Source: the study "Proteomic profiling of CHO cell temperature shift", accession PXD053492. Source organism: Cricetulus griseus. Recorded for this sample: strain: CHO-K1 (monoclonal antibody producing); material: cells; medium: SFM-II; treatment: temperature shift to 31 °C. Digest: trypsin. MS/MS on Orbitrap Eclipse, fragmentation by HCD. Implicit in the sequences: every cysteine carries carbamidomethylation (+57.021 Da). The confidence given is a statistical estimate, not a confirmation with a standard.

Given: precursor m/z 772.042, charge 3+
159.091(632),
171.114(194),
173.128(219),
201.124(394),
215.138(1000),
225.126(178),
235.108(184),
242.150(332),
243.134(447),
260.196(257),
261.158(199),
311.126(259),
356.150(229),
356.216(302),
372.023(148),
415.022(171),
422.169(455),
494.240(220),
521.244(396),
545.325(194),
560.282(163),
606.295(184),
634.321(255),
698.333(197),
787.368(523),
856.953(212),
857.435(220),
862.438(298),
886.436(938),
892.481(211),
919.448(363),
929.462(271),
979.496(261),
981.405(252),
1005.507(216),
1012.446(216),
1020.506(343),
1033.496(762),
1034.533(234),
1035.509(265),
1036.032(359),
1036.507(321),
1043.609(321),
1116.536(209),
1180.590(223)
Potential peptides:
1. DVFRPGDVFFNTGDLLVCDK (99%)
Modified residues: only the fixed ones | Chemical formula: C104H156N26O32S | Calculated mass: 2313.1100 Da | Bonds covered: 10 of 19 | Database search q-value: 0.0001
Fragment assignments: 422.169 y3+, 521.244 y4+, 634.321 y5+, 862.438 y7+, 919.448 y8+, 1020.506 y9+, 787.368 b7+, 886.436 b8+, 1033.496 b9+, 1180.590 b10+, 698.333 b12++, 1116.536 y10-H2O+, 1005.507 a9+